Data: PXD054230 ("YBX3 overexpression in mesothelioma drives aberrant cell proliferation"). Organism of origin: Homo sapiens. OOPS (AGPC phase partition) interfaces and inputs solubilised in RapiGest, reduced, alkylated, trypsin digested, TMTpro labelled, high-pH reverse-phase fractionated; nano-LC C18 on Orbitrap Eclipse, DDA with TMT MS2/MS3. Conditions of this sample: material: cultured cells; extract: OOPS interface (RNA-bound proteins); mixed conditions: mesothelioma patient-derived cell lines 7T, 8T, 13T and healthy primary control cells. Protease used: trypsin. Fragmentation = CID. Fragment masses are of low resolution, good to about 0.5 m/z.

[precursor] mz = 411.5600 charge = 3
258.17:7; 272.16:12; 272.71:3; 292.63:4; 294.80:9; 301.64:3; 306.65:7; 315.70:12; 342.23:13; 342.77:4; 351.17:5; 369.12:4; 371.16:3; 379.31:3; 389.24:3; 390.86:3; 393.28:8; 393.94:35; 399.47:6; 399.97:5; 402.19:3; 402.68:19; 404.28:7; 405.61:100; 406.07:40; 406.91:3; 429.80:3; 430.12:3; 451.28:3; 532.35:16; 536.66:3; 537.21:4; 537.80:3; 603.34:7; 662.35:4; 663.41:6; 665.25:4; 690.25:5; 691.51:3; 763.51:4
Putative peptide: [TMTpro]-THSAQTGAR (0.95)
Modifications: a TMTpro tag on the N-terminus
Elemental formula: C44[13C]7H86N16[15N]2O17
Theoretical neutral mass: 1231.6594 Da
Precursor mass error: -1.0 ppm
Explained intensity: 44%
Backbone bonds with an ion: 4 of 8
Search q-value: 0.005
Protein match: ATP-dependent RNA helicase DDX54 (DDX54, Q8TDD1)
Position in protein: 160-168
Observed mass: 1231.658 Da
Order not fixed by the main ion series: T1-H2, T6-R9
Labelled peaks:
258.17:7 = unassigned; 272.16:12 = b2++; 272.71:3 = unassigned; 292.63:4 = unassigned; 294.80:9 = unassigned; 301.64:3 = unassigned; 306.65:7 = unassigned; 315.70:12 = b3++; 342.23:13 = b4-H2O++; 342.77:4 = unassigned; 351.17:5 = b4++; 369.12:4 = unassigned; 371.16:3 = unassigned; 379.31:3 = unassigned; 389.24:3 = unassigned; 390.86:3 = unassigned; 393.28:8 = unassigned; 393.94:35 = unassigned; 399.47:6 = unassigned; 399.97:5 = unassigned; 402.19:3 = unassigned; 402.68:19 = unassigned; 404.28:7 = y4; 405.61:100 = p-H2O+++; 406.07:40 = unassigned; 406.91:3 = unassigned; 429.80:3 = unassigned; 430.12:3 = unassigned; 451.28:3 = unassigned; 532.35:16 = y5; 536.66:3 = unassigned; 537.21:4 = unassigned; 537.80:3 = unassigned; 603.34:7 = y6; 662.35:4 = unassigned; 663.41:6 = unassigned; 665.25:4 = unassigned; 690.25:5 = unassigned; 691.51:3 = unassigned; 763.51:4 = unassigned